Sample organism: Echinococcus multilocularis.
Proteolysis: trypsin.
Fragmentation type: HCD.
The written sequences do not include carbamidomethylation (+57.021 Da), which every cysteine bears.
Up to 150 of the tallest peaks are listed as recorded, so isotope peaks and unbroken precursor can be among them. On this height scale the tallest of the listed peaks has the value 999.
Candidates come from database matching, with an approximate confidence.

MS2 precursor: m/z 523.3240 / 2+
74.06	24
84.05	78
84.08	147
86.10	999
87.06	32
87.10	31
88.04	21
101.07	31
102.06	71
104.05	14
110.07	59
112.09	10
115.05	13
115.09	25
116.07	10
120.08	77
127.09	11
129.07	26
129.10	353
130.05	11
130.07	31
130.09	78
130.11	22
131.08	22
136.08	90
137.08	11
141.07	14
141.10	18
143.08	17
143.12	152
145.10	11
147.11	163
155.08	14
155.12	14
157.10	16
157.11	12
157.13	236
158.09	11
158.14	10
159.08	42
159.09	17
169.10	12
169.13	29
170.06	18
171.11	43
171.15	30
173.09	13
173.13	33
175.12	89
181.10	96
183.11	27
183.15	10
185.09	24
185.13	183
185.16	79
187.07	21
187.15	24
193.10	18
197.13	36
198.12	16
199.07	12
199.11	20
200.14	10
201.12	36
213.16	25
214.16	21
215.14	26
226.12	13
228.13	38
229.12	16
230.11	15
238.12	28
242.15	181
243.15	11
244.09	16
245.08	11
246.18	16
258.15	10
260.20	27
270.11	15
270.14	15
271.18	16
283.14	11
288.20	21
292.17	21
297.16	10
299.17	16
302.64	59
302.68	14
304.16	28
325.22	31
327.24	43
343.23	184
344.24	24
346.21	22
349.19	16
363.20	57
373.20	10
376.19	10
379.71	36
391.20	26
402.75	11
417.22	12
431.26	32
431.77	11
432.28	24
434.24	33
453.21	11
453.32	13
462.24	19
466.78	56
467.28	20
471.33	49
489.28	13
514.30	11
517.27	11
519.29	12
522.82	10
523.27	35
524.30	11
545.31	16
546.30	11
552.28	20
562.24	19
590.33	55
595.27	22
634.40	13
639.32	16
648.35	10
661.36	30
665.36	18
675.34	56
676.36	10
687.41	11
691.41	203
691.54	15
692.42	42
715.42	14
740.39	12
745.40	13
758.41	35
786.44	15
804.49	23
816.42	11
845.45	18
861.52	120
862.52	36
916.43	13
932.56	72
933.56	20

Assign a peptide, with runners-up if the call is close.
1) IAGIGYKPVK, probability 0.99

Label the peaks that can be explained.
84.08  immonium K-NH3
86.10  immonium L/I
87.10  immonium L/I M+1
101.07  int. AG-CO
129.07  int. AG
129.10  y1-H2O
130.09  y1-NH3
136.08  immonium Y
137.08  immonium Y M+1
143.12  int. GI-CO
147.11  y1
157.13  a2
158.14  a2 M+1
169.13  int. PV-CO
171.11  int. GI
185.13  b2
197.13  int. PV
214.16  a3
228.13  int. GIG
242.15  b3
243.15  b3 M+1
246.18  y2
292.17  int. YK
299.17  int. AGIG
325.22  y3-H2O
343.23  y3
344.24  y3 M+1
346.21  y6^2
349.19  int. GYK
391.20  int. GIGY
402.75  y7^2
431.26  y8^2
431.77  y8^2 M+1
453.32  y4-H2O
466.78  y9^2
467.28  y9^2 M+1
471.33  y4
634.40  y5
691.41  y6
692.42  y6 M+1
861.52  y8
862.52  y8 M+1
932.56  y9

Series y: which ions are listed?
y1, y2, y3, y4, y5, y6, y7, y8 and y9.

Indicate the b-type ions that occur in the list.
b2 and b3.

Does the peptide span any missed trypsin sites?
It has none.

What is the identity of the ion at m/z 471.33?
m/z 471.33 = y4; the last 4 residues (KPVK), charge 1+.